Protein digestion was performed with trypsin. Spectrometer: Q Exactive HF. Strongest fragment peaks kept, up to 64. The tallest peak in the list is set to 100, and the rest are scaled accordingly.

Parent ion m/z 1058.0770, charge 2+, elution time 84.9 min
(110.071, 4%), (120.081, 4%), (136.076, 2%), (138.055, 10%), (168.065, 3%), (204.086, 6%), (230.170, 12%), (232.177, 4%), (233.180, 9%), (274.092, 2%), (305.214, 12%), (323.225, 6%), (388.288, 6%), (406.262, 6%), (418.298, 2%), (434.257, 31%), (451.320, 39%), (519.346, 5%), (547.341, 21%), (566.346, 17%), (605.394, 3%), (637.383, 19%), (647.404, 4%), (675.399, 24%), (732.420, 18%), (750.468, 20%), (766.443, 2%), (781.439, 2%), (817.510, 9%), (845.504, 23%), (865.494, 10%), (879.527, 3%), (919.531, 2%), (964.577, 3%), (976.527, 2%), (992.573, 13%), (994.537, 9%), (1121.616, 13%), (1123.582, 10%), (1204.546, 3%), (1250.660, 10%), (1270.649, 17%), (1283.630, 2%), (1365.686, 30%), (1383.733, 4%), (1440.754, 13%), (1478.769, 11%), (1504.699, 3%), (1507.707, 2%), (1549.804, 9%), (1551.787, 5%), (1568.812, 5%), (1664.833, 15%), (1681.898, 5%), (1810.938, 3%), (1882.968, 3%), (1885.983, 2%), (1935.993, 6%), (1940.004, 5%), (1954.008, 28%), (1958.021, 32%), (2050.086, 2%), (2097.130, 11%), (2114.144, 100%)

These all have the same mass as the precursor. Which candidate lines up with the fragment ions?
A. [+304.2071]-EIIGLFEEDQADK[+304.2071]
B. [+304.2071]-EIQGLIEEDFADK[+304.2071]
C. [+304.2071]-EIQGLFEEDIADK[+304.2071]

Select C ([+304.2071]-EIQGLFEEDIADK[+304.2071]).

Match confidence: almost certain
Fragment annotation: 120.081 immonium F; 305.214 tag ion; 406.262 a1; 434.257 b1; 451.320 y1; 519.346 a2; 547.341 b2; 566.346 y2; 637.383 y3; 647.404 a3; 675.399 b3; 732.420 b4; 750.468 y4; 817.510 a5; 845.504 b5; 865.494 y5; 964.577 a6; 976.527 y6-18; 992.573 b6; 994.537 y6; 1121.616 b7; 1123.582 y7; 1250.660 b8; 1270.649 y8; 1365.686 b9; 1383.733 y9; 1440.754 y10; 1478.769 b10; 1549.804 b11; 1551.787 y11-17; 1568.812 y11; 1664.833 b12; 1681.898 y12